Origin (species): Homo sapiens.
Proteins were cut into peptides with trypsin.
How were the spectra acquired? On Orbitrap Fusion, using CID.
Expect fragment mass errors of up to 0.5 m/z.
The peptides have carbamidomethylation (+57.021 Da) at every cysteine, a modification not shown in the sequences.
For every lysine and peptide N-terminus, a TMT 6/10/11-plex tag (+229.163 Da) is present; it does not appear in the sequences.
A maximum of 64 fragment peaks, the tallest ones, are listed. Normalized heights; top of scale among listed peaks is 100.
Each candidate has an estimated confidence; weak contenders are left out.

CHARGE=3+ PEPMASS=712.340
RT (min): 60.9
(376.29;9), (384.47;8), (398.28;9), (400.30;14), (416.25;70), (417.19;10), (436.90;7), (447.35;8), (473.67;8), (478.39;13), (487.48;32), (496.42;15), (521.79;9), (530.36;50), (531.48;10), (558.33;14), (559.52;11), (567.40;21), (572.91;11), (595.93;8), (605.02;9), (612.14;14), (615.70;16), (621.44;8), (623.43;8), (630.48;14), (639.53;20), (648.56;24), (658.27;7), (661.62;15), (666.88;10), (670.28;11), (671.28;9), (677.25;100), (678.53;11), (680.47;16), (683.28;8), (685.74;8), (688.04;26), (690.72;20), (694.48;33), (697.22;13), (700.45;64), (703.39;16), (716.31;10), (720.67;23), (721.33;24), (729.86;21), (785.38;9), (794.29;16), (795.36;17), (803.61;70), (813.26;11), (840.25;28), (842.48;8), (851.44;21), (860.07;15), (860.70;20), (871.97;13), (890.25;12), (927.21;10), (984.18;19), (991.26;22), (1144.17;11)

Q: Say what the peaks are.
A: 416.25 y4 | 530.36 y5 +N | 677.25 y6 +F | 840.25 y7 +Y | 572.91 y10^2 +CGS | 623.43 y11^2 +T | 666.88 y12^2 +S | 400.30 b2 +AV | 558.33 b4 +SA | 716.31 b6 +GT | 496.42 b9^2 +SST | 605.02 b11^2 +CG | 648.56 b12^2 +S | 729.86 b13^2 +Y | 860.70 b15^2 +FN | 398.28 y4-H2O | 785.38 b7-H2O | 595.93 b11-H2O^2 | 487.48 b3 or b9-H2O^2 | 803.61 b14^2 or b7 | 417.19 y4 M+1 | 531.48 y5 M+1

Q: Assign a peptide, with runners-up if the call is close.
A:
1. AVSAGTSSTCGSYFNPGSR (0.99)

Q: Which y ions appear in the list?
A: y4, y5, y6, y7, y10, y11 and y12.

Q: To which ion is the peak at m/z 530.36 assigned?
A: Peak at m/z 530.36, assigned y5: the last 5 residues (NPGSR), charge 1+.

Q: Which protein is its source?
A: Pancreatic alpha-amylase (AMY2A, P04746), residues 121 to 139; it is shared, with other genes numbering 2.

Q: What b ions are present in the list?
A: b2, b4, b6, b9, b11, b12, b13 and b15.